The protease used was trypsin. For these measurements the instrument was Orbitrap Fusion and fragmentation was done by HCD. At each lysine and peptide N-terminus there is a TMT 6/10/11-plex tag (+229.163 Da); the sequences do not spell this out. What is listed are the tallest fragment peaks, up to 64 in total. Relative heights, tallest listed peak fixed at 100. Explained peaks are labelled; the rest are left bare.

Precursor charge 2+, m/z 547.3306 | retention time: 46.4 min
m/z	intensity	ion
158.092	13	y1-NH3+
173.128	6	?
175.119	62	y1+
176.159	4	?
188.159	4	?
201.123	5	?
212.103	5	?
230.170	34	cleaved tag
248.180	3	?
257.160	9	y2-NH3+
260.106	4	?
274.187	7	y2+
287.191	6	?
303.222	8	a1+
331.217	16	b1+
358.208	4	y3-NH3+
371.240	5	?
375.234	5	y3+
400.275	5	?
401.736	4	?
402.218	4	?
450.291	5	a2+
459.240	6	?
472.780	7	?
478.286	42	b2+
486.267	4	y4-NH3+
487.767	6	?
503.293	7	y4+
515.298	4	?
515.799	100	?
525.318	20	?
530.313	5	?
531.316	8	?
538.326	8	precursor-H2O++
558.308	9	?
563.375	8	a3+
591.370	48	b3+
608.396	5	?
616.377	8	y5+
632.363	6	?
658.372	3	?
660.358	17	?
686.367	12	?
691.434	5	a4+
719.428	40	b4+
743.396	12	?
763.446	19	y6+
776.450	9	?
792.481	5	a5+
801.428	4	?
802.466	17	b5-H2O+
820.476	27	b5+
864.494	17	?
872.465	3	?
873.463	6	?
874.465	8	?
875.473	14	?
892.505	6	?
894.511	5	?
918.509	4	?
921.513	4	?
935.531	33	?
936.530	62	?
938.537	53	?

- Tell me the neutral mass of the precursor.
  First m/z − 1.00728, then × 2: 1092.647 Da.

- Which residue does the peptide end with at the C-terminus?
  R = arginine.

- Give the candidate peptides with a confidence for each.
  #1 TFIQTVR: firm, 99%

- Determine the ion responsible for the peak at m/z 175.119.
  What appears at m/z 175.119 is y1+, namely the last residue (R), charge 1+.